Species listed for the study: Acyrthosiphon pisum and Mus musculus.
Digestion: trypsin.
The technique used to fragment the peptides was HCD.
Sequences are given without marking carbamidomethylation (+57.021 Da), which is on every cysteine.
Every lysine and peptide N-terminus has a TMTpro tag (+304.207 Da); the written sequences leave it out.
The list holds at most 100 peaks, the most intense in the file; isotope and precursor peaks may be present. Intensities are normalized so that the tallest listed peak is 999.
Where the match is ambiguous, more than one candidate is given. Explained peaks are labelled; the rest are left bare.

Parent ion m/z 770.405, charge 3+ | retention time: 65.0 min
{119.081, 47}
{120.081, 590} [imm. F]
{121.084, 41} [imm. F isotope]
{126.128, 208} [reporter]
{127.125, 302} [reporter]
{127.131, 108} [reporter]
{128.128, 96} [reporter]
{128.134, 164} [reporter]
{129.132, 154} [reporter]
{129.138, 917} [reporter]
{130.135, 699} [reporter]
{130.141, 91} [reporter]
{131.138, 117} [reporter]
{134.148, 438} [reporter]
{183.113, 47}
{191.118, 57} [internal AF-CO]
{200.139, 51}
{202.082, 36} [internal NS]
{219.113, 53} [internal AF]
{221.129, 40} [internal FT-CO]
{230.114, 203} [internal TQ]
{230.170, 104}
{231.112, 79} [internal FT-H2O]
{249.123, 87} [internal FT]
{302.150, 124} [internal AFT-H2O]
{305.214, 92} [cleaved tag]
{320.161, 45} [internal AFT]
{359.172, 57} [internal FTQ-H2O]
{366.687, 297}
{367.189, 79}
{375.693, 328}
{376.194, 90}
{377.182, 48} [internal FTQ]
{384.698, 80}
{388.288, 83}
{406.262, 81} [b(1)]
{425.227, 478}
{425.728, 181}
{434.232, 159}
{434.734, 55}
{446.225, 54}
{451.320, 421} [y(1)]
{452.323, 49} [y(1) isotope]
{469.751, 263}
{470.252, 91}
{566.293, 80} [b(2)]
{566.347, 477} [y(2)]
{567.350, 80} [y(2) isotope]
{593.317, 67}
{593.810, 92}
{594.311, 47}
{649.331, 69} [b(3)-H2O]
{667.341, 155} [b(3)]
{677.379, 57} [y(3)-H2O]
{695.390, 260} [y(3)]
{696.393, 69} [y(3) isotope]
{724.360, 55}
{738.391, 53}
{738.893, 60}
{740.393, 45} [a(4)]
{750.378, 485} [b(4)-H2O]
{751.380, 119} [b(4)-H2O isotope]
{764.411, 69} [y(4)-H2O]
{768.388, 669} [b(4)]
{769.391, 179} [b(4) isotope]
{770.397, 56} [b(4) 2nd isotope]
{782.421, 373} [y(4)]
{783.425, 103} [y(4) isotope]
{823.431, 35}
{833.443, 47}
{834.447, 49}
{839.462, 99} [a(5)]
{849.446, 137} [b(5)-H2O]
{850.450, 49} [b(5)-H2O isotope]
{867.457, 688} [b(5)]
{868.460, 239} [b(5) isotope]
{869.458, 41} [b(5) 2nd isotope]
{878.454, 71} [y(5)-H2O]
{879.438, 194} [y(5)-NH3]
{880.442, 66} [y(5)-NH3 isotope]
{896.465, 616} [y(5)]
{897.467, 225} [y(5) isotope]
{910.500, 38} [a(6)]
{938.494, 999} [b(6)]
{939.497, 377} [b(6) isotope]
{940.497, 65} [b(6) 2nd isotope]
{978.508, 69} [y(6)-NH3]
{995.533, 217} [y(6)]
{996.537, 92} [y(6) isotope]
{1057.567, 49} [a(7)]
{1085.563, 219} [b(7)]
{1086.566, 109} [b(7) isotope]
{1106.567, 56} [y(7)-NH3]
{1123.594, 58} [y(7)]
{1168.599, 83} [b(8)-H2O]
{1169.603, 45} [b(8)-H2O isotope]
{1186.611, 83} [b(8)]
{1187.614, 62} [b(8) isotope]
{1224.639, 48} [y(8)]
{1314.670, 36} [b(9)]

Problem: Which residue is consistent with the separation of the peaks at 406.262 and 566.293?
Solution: The gap equals 160.031 and corresponds to cysteine (C) with carbamidomethylation, which has a residue mass of 160.031.

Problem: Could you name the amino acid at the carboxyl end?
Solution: It is lysine (K).

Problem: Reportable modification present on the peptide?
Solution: No.

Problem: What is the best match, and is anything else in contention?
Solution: TCTTVAFTQVNSEDK
Reliability: 99%

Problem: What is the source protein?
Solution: Large ribosomal subunit protein eL8 (Rpl7a, P12970, Mus musculus), residues 198 to 212.

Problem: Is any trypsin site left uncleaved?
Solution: Zero missed sites.

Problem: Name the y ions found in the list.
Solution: y1, y2, y3, y4, y5, y6, y7 and y8.

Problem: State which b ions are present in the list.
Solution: b1, b2, b3, b4, b5, b6, b7, b8 and b9.